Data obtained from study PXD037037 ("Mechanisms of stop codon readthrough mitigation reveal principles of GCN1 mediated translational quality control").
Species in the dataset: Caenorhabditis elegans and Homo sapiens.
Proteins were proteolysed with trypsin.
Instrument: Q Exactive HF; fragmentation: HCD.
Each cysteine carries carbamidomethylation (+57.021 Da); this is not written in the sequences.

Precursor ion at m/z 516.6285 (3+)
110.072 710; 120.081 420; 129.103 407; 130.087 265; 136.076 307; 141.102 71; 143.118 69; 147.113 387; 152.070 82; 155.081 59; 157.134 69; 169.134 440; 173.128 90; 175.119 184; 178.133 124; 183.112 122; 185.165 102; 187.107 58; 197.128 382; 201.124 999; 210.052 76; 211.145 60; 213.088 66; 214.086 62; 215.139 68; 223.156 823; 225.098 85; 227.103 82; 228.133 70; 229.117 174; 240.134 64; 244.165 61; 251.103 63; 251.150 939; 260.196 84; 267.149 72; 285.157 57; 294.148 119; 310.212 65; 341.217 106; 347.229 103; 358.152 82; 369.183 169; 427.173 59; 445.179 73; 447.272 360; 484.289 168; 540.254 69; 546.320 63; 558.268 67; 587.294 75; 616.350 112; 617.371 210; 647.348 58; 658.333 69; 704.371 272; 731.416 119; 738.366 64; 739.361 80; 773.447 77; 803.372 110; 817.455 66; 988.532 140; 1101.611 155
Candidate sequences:
1. HLPVIGNLGYHSIK	99%
Chemical formula: C72H114N20O18 | Calculated mass: 1546.8620 Da | Mass error: +1.1 ppm | Intensity explained: 71% | From protein: CYtochrome P450 family (cyp-14a5, Q27531) | Taxon: Caenorhabditis elegans | Measured neutral mass: 1546.864 Da | Stretches of unproven order: H1-L2, P3-V4
Fragment ions: 147.113 = y_1 | 260.196 = y_2 | 347.229 = y_3 | 484.289 = y_4 | 647.348 = y_5 | 704.371 = y_6 | 817.455 = y_7 | 988.532 = y_9 | 1101.611 = y_10 | 251.150 = b_2 | 447.272 = b_4 | 617.371 = b_6 | 731.416 = b_7 | 129.103 = y_1-H2O | 130.087 = y_1-NH3 | 223.156 = a_2 | 169.134 = internal PV-CO | 173.128 = internal SI-CO | 183.112 = internal SI-H2O | 197.128 = internal PV | 201.124 = internal SI | 211.145 = internal LP | 225.098 = internal HS | 228.133 = internal NL | 285.157 = internal IGN | 310.212 = internal LPV | 358.152 = internal GYH | 445.179 = internal GYHS | 110.072 = imm H | 136.076 = imm Y